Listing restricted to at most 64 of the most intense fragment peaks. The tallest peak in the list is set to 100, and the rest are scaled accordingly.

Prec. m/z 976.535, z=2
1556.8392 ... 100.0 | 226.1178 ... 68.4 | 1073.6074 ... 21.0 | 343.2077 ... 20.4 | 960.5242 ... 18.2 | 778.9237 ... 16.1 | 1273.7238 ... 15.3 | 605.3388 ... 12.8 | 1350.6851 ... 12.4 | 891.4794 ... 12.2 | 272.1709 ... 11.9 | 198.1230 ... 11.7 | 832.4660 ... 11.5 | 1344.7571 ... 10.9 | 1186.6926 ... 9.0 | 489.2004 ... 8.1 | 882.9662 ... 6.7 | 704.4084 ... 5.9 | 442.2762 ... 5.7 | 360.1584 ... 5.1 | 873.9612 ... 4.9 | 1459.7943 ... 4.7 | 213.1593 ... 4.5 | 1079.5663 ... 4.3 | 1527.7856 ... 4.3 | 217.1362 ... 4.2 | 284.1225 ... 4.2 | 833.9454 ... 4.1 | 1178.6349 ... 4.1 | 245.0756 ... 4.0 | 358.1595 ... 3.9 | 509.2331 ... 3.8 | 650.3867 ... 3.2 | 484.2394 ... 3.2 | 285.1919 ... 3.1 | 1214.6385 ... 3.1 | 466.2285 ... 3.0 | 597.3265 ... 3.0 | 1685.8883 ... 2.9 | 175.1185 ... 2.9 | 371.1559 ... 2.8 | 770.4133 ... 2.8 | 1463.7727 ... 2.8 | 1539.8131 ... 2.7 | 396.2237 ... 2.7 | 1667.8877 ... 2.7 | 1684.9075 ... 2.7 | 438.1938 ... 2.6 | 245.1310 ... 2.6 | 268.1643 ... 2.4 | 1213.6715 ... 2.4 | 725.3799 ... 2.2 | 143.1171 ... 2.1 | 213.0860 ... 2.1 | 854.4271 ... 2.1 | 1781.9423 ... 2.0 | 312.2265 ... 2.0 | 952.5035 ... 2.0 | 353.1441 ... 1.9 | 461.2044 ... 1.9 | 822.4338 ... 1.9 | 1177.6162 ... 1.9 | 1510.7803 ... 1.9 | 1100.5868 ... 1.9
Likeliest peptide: GLPQPDASLLQQVYVAPR (high)
Intensity explained: 80% | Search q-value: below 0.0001 | Stretches of unproven order: G1-L2
Peak identities: y1 = 175.1185 | y2 = 272.1709 | y3 = 343.2077 | y4 = 442.2762 | y5 = 605.3388 | y6 = 704.4084 | y7 = 832.4660 | y8 = 960.5242 | y9 = 1073.6074 | y10 = 1186.6926 | y11 = 1273.7238 | y12 = 1344.7571 | y13 = 1459.7943 | y14 = 1556.8392 | y14 2+ = 778.9237 | y15 = 1684.9075 | y16 = 1781.9423 | y16 2+ = 891.4794 | b3 = 268.1643 | b4 = 396.2237 | b14 = 1510.7803 | y14-NH3 = 1539.8131 | y14-NH3 2+ = 770.4133 | y15-H2O 2+ = 833.9454 | y16-NH3 2+ = 882.9662 | a2 = 143.1171 | int PQ-CO = 198.1230 | int PD = 213.0860 | int PQ = 226.1178 | int PDA = 284.1225 | int PDAS = 371.1559 | int PQPD = 438.1938 | int PDASL = 484.2394 | int PQPDA = 509.2331 | int PDASLL = 597.3265
Probably co-isolated: MLDEIGDVSNIDKFVEK, 2+, precursor 976.49. Ions: b2 = 245.1310 | b3 = 360.1584 | b4 = 489.2004 | y5 = 650.3867 | y9 = 1079.5663 | y10 = 1178.6349 | y12 = 1350.6851 | y13 = 1463.7727

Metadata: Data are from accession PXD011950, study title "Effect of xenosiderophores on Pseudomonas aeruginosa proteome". organism=Pseudomonas aeruginosa PAO1. Sample details: strain: PAO1; material: cell lysate; medium: iron-starvation medium. The digesting enzyme was trypsin. Instrument for these spectra: Q Exactive.